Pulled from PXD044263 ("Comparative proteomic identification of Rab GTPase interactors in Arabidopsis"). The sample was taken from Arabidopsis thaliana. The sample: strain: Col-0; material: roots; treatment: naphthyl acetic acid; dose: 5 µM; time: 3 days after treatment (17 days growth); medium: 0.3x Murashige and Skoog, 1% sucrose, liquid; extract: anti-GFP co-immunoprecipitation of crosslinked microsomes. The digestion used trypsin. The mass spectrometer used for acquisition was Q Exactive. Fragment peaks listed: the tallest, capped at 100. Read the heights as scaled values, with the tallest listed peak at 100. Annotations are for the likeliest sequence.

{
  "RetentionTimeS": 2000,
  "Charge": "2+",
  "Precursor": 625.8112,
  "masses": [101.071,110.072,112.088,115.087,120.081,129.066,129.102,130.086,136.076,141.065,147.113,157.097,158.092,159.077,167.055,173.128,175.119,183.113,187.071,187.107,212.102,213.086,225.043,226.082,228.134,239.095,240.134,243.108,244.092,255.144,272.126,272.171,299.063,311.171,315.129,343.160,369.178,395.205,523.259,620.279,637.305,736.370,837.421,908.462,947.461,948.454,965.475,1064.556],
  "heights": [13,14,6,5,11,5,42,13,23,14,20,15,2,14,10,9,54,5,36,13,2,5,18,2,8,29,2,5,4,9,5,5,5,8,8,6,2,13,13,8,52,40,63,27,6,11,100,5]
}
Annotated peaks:
| m/z | ion |
|---|---|
| 175.12 | y1+ +R |
| 395.21 | y3+ +GY |
| 523.26 | y4+ +Q |
| 637.31 | y5+ +N |
| 736.37 | y6+ +V |
| 837.42 | y7+ +T |
| 908.46 | y8+ +A |
| 965.48 | y9+ +G |
| 1064.56 | y10+ +V |
| 187.07 | b2+ +AD |
| 343.16 | b4+ +VG |
| 158.09 | y1-NH3+ |
| 620.28 | y5-NH3+ |
| 947.46 | y9-H2O+ |
| 948.45 | y9-NH3+ |
| 159.08 | a2+ |
| 129.07 | GA internal |
| 129.10 | VG-CO internal |
| 157.10 | VG internal |
| 228.13 | VGA internal |
| 243.11 | NQ internal |
| 272.13 | DVG internal |
| 101.07 | immonium Q |
| 112.09 | immonium R-NH3 |
| 136.08 | immonium Y |
Putative peptide: ADVGATVNQGYR [firm]
Formula: C52H83N17O19 | Precursor mass error: +2.2 ppm | Intensity explained: 73% | Cleavages seen: 9 of 11 | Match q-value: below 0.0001 | Measured neutral mass: 1249.608 Da | Stretches of unproven order: A1-D2, G10-Y11